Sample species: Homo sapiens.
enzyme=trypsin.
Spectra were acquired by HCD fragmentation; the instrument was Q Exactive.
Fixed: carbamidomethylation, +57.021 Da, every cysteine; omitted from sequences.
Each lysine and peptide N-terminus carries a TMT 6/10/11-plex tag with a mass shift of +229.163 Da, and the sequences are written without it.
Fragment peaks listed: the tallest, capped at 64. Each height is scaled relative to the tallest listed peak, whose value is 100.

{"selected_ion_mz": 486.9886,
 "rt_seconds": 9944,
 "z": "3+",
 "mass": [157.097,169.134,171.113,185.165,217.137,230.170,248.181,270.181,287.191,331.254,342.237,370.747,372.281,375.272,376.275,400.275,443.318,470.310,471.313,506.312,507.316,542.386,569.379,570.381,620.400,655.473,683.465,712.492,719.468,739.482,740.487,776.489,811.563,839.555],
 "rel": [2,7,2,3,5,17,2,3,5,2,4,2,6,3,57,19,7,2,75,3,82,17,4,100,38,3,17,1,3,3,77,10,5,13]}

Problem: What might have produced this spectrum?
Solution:
- GLAVIGVLMK, 0.99

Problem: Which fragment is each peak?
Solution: 157.097 is internal GV; 171.113 is internal AV; 230.170 is intact tag; 270.181 is internal VIG; 287.191 is b1; 372.281 is a2; 376.275 is y1; 400.275 is b2; 443.318 is a3; 471.313 is b3; 507.316 is y2; 542.386 is a4; 570.381 is b4; 620.400 is y3; 655.473 is a5; 683.465 is b5; 712.492 is a6; 719.468 is y4; 740.487 is b6; 776.489 is y5; 811.563 is a7; 839.555 is b7

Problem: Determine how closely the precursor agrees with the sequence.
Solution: From the calculated m/z, 486.9876, an error of +2.1 ppm follows.